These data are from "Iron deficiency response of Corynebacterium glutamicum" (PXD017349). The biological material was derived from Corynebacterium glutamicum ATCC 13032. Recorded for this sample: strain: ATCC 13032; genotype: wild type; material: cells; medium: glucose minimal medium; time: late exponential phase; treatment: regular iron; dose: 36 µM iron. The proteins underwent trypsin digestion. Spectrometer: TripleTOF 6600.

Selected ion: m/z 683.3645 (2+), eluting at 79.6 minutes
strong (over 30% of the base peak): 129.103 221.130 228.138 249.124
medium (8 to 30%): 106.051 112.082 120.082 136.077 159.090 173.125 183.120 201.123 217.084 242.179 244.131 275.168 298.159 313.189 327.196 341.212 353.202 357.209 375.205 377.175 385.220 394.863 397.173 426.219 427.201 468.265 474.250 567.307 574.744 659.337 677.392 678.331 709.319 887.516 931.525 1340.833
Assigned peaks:
m/z 106.051: y1
m/z 678.331: y6
m/z 249.124: b2
m/z 931.525: b8
m/z 217.084: y2-H2O
m/z 221.130: a2
m/z 375.205: internal FVQ
m/z 120.082: F immonium
Peptide call: TFVQVLKDLSES, fairly high
Mods: none
Calculated monoisotopic mass: 1364.7187 Da
Share of listed intensity explained: 39%
Backbone bonds with an ion: 4 of 11
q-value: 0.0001
From protein: Probable cytosol aminopeptidase (pepA, Q8NNJ4)
Position in protein: 489-500
Taxon: Corynebacterium glutamicum
Neutral mass: 1364.714 Da
Order taken from the database: T1-F2, V3-L6, K7-D8, L9-E11